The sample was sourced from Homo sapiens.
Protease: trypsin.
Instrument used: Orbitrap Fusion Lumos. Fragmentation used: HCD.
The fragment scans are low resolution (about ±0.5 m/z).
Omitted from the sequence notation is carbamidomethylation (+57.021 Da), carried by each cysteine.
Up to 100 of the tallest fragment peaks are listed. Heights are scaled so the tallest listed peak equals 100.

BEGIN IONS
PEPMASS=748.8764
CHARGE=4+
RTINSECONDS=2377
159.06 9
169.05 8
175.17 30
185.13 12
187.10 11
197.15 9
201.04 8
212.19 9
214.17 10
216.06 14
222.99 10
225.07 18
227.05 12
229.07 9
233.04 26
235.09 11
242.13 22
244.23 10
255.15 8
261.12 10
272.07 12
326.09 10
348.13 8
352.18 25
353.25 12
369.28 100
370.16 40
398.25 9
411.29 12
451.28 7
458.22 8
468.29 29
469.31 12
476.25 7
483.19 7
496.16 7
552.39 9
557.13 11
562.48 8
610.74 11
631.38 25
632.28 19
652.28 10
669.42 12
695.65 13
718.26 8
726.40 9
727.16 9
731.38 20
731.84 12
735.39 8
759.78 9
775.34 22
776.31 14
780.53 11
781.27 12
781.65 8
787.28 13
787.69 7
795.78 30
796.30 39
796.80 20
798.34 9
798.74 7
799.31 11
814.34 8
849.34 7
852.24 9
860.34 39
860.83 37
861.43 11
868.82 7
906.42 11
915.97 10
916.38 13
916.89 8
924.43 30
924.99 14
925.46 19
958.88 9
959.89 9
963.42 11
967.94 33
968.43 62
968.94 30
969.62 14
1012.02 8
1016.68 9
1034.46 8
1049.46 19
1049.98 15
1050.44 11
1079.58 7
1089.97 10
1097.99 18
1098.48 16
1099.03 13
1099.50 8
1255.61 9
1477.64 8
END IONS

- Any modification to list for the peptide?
  Negative.

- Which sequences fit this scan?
  LKQLSVEPYSQEEAERAAGMGSYVPPR, probability 99%

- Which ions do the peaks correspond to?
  [(175.17, "y1"), (272.07, "y2"), (369.28, "y3"), (468.29, "y4"), (631.38, "y5"), (718.26, "y6"), (775.34, "y7"), (906.42, "y8"), (963.42, "y9"), (1034.46, "y10"), (731.38, "y14^2+"), (796.30, "y15^2+"), (860.34, "y16^2+"), (924.43, "y17^2+"), (968.43, "y18^2+"), (1049.46, "y19^2+"), (1097.99, "y20^2+"), (483.19, "b4"), (669.42, "b6"), (798.34, "b7"), (255.15, "y2-NH3"), (451.28, "y4-NH3"), (225.07, "b2-NH3"), (552.39, "b5-H2O"), (780.53, "b7-H2O"), (214.17, "a2"), (242.13, "b2 or b4^2+"), (352.18, "b3-H2O or y3-NH3"), (1255.61, "y23^2+ or b11-H2O"), (469.31, "y4 isotope"), (776.31, "y7 isotope")]

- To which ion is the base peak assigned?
  m/z: 369.28 | Ion: y3 | Description: the last 3 residues (PPR), charge 1+

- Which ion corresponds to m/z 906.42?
  The ion y8 accounts for m/z 906.42: the last 8 residues (MGSYVPPR), charge 1+.

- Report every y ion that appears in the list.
  y1, y2, y3, y4, y5, y6, y7, y8, y9, y10, y14, y15, y16, y17, y18, y19 and y20.

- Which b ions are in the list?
  b4, b6 and b7.